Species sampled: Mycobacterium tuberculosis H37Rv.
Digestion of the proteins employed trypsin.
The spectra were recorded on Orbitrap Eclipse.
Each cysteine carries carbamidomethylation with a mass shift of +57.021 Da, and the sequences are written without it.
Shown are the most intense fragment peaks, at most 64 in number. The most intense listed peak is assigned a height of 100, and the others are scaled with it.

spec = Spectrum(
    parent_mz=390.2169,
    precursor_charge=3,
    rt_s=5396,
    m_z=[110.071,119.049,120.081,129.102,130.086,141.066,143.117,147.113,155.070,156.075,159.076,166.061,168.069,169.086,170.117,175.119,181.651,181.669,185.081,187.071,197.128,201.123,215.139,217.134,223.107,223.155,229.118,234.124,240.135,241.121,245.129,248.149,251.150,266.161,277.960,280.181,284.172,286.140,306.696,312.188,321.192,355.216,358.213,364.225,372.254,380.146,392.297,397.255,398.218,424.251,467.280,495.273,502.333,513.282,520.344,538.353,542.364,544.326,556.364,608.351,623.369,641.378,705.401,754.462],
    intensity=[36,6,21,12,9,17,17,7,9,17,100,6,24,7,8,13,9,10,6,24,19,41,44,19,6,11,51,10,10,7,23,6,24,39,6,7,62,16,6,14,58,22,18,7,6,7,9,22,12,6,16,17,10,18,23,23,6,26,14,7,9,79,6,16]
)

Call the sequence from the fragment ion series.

The precursor has m/z 390.2169 and charge 3+, which gives a neutral mass of 1167.629 Da.

From the C-terminus, the y series, with water plus one proton (19.018) as its origin:
y1 147.113: +128.095 = K
y2 284.172: +137.059 = H
y3 397.255: +113.083 = L/I
y4 544.326: +147.071 = F
y5 641.378: +97.052 = P
y6 754.462: +113.084 = L/I
Interval from the last y ion to the full peptide (MH+): 414.17 = residues not identified by this step

b ladder as read from the N-terminus, with a proton (1.007) as the base:
b 187.071: +186.064 = a gap consistent with W, or A + D, or E + G
b 286.140: +99.069 = V

Given the precursor mass, the b ion at 286.140 and the y ion at 754.462 break bonds that are 129.04 apart: E

Reading, N- to C-terminus: {186.064}VELPFLHK (unresolved stretches are given as masses). Read L as L or I.

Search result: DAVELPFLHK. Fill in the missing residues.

186.064: DA, 186.064 by calculation
Peptide mass: 1167.629 Da (calculated).

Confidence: 99%
Peaks accounted for:
  110.07 H immonium
  120.08 F immonium
  129.10 y1-H2O
  130.09 y1-NH3
  147.11 y1
  159.08 a2
  187.07 b2
  266.16 y2-H2O
  284.17 y2
  286.14 b3
  321.19 y5++
  358.21 internal-LPF
  397.26 y3
  398.22 internal-FLH
  495.27 internal-PFLH
  544.33 y4
  641.38 y5
  754.46 y6